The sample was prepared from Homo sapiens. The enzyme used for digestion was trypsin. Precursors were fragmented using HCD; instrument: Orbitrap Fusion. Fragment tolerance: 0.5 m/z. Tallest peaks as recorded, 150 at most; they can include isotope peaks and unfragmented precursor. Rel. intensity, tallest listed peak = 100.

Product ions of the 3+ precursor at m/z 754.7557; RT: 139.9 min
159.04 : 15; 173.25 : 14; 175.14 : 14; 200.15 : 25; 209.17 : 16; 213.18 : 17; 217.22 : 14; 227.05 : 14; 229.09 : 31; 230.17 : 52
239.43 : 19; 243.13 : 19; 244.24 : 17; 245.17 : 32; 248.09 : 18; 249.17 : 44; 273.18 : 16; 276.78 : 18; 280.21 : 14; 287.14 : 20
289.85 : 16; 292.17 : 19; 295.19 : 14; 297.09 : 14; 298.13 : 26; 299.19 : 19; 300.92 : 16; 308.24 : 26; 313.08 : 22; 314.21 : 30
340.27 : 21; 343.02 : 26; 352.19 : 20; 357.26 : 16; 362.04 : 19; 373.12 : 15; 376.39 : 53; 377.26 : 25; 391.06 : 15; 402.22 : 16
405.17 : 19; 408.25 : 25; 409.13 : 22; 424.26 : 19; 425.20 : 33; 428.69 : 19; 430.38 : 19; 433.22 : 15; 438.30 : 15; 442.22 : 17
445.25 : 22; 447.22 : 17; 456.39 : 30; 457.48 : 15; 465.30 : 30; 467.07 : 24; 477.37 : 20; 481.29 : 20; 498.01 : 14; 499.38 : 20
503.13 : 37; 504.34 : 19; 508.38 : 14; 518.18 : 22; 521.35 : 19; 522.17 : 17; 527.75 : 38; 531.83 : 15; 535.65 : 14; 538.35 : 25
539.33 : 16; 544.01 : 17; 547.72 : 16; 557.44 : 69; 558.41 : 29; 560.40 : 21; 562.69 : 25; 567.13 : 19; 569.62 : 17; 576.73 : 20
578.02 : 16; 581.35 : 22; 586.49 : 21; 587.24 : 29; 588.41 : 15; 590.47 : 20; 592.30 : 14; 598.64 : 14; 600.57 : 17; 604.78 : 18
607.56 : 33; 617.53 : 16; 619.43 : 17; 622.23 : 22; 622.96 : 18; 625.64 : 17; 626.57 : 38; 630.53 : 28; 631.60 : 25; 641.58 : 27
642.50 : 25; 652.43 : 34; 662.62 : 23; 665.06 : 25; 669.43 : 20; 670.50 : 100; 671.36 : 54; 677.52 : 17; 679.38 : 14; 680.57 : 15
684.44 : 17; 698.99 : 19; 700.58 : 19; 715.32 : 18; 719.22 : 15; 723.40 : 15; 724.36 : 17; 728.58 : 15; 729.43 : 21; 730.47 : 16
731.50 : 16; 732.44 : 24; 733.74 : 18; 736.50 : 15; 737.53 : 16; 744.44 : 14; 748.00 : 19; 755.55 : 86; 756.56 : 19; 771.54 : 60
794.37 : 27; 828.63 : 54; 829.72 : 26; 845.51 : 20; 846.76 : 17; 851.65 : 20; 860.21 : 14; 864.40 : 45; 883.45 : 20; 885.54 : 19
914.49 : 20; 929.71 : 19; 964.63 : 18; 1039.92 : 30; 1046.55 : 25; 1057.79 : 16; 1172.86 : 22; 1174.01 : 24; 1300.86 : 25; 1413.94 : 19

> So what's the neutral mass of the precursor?
Take the m/z, subtract 1.00728, multiply what remains by 3, and you get 2261.245 Da.

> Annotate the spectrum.
y2 245.17; y3 408.25; y5 607.56; b2 456.39; b3 557.44; b4 670.50; b7 929.71; b8 1057.79; b10 1300.86; b11 1413.94; b14++ 864.40; b5 or b12++ 771.54; b6 or b13++ 828.63; b3 isotope 558.41; b4 isotope 671.36

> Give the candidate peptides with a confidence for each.
#1 (tmt)-IITITGTQDQIQNAQYLL | confident

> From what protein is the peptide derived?
Heterogeneous nuclear ribonucleoprotein K (HNRNPK, P61978), residues 434 to 451.

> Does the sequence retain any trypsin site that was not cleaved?
Missed sites: 0.